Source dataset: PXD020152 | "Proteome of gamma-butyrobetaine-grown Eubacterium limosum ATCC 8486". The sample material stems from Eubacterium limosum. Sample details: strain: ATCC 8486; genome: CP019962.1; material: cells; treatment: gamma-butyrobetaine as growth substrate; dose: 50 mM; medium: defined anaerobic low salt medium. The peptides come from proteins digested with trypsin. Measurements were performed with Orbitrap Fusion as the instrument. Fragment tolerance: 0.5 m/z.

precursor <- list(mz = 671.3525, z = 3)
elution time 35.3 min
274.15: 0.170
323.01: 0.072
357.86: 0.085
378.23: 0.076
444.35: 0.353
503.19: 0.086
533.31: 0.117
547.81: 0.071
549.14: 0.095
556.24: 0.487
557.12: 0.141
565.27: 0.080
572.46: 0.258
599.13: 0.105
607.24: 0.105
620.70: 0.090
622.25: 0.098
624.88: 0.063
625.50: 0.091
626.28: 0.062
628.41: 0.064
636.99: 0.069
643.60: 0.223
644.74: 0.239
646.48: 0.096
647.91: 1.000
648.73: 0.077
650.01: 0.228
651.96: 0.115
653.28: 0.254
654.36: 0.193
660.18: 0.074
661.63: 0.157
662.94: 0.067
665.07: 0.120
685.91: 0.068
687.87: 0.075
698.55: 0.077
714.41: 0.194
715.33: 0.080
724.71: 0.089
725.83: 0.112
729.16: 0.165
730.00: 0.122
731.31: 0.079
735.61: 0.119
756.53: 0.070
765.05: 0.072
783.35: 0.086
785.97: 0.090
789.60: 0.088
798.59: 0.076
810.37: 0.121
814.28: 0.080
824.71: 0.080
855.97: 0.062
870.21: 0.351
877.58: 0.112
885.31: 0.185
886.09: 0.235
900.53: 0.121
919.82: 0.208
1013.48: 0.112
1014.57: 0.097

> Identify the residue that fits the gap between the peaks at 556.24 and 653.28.
The residue matching the gap of 97.04 is proline (P), residue mass 97.05.

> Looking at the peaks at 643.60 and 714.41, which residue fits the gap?
The two peaks differ by 70.81; this matches alanine (A), residue mass 71.04.

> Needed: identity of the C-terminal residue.
Arginine, R.

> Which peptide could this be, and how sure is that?
LEELAPWSSVDAAAQGIVR [high]

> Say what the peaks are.
y_2 at 274.15; y_4 at 444.35; y_5 at 572.46; y_6 at 643.60; y_7 at 714.41; y_7 2+ at 357.86; y_9 at 900.53; y_14 2+ at 729.16; b_5 at 556.24; b_6 at 653.28; b_9 at 1013.48; b_12 2+ at 650.01; b_17 2+ at 870.21; b_18 2+ at 919.82; b_10-H2O 2+ at 547.81; b_5 isotope at 557.12; y_7 isotope at 715.33